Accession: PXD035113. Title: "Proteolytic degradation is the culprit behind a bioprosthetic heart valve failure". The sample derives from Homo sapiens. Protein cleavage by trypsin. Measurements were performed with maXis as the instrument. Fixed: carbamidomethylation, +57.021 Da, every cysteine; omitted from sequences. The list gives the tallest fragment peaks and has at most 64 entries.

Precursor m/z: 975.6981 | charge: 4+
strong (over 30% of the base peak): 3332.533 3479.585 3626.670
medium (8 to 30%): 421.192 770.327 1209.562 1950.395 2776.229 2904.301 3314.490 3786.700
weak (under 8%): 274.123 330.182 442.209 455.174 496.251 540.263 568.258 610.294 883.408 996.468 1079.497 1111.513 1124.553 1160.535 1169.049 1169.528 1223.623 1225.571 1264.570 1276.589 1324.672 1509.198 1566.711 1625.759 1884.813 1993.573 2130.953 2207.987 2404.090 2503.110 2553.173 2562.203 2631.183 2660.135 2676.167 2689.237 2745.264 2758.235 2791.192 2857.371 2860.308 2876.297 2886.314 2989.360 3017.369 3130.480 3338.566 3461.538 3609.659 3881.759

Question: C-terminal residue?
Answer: The residue is arginine (R).

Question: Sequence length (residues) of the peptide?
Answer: The peptide is 34 residues long.

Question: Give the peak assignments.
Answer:
3332.533 y30
3626.670 y32
3479.585 y31
3786.700 y33
1950.395 precursor++
421.192 b3
2776.229 b25
2904.301 b26
3314.490 y30-H2O
1209.562 y32+++
770.327 y6
568.258 b4
3609.659 y32-NH3
883.408 y7
1124.553 y9
274.123 b2
540.263 a4
610.294 y5
1111.513 y30+++
2989.360 y27
1509.198 b27++
2758.235 b25-H2O
1160.535 y31+++
3130.480 b28
3017.369 b27
455.174 CFF internal
442.209 y7++
2876.297 a26
1324.672 y11
1625.759 y14
2689.237 y24
2404.090 b21
2886.314 b26-H2O
2660.135 b24-NH3
1223.623 y10
2860.308 y26
1276.589 y23++
496.251 y4

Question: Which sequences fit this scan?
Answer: LCFFPFVENGHSESSGQTHLEGDTVQIICNTGYR [confident, 99%]